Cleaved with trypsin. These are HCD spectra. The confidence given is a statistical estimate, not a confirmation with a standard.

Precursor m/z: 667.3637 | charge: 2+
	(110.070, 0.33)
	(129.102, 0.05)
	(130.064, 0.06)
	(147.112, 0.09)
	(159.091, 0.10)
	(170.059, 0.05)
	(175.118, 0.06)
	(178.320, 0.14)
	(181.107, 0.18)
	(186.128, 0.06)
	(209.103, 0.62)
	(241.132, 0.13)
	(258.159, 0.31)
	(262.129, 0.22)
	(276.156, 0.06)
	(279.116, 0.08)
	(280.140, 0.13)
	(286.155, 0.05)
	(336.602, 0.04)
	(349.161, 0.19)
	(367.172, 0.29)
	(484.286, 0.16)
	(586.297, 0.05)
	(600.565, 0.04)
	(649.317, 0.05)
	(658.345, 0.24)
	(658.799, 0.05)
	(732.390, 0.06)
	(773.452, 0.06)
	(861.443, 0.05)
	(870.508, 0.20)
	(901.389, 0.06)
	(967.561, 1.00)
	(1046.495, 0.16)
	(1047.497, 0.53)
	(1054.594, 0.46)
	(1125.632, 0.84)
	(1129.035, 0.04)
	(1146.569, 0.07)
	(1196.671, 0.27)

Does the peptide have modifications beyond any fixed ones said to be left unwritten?
None to report.

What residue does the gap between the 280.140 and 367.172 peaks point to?
That is a gap of 87.032, so it matches serine (S) (residue mass 87.032).

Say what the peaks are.
| m/z | ion |
|---|---|
| 175.118 | y1 |
| 773.452 | y7 |
| 870.508 | y8 |
| 967.561 | y9 |
| 484.286 | y9^2+ |
| 1054.594 | y10 |
| 1125.632 | y11 |
| 1196.671 | y12 |
| 209.103 | b2 |
| 280.140 | b3 |
| 367.172 | b4 |
| 262.129 | b3-H2O |
| 349.161 | b4-H2O |
| 181.107 | a2 |
| 110.070 | imm H |

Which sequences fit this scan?
HAASPPPLSTTVR
P(correct): 99%

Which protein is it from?
vesicle-fusing ATPase (Rt10032_c07g3090, A0A511KFC3, Rhodotorula toruloides), residues 2464 to 2476 (not unique: other genes encoding it, 3).

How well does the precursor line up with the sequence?
The m/z calculates to 667.3648, so the error is -1.6 ppm.

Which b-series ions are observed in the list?
b2, b3 and b4.